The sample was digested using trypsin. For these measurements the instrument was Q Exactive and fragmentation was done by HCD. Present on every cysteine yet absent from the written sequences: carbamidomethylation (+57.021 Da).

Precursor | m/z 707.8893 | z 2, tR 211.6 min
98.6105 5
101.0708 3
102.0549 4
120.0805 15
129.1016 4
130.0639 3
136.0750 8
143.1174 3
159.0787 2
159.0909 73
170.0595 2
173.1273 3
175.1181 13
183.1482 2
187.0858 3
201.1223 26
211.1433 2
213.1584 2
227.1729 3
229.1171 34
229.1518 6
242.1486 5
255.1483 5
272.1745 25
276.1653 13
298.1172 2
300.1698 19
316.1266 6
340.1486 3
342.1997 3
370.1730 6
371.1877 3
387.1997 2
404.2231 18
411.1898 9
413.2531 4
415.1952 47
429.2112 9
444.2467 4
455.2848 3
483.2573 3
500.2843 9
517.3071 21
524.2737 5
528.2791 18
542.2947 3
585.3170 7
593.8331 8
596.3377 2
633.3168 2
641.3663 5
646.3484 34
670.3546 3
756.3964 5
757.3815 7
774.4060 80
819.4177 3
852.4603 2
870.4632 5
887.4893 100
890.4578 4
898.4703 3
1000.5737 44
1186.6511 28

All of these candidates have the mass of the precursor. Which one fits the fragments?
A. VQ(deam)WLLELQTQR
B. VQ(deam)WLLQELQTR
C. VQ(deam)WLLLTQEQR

The answer is B. Matched b and y ion counts: 12 for A, 16 for B and 11 for C.

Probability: 0.99
Peak identities:
887.4893	y7
774.4060	y6
159.0909	imm W
415.1952	b3
1000.5737	y8
229.1171	b2
646.3484	y5
1186.6511	y9
201.1223	a2
272.1745	WL-CO internal
517.3071	y4
300.1698	WL internal
528.2791	b4
404.2231	y3
276.1653	y2
175.1181	y1
429.2112	Q(deam)WL internal
500.2843	y4-NH3
593.8331	y9 2+
757.3815	y6-NH3
585.3170	y9-NH3 2+
316.1266	Q(deam)W internal
870.4632	y7-NH3
242.1486	LQ internal
756.3964	y6-H2O
641.3663	b5
413.2531	WLL internal
102.0549	imm E
444.2467	y7 2+
542.2947	Q(deam)WLL internal
371.1877	LQE internal
101.0708	imm Q
898.4703	b7
227.1729	LL internal
387.1997	a3